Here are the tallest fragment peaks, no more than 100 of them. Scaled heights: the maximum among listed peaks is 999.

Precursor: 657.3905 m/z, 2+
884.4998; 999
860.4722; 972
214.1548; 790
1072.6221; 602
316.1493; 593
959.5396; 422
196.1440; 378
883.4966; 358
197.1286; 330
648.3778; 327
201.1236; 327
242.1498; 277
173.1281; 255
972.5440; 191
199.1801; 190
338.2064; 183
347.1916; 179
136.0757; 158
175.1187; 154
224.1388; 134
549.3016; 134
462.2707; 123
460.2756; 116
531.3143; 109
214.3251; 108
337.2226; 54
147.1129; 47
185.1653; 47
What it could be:
1) QILVSELALAEK | 0.99
Theoretical neutral mass: 1312.7602 Da
Error: +4.7 ppm
Backbone bonds with an ion: 7 of 11
Order not shown by the fragments: Q1-I2, S5-L7, A10-E11
Fragment ions:
860.4722: y8
214.1548: a2
1072.6221: y10
316.1493: int(VSE)
959.5396: y9
648.3778: precursor-H2O++
242.1498: b2
338.2064: b3-NH3
347.1916: y3
224.1388: b2-H2O
460.2756: y4
531.3143: y5
337.2226: b3-H2O
147.1129: y1

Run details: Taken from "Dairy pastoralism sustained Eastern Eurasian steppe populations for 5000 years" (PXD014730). enzyme=trypsin. Analysis was carried out on Q Exactive.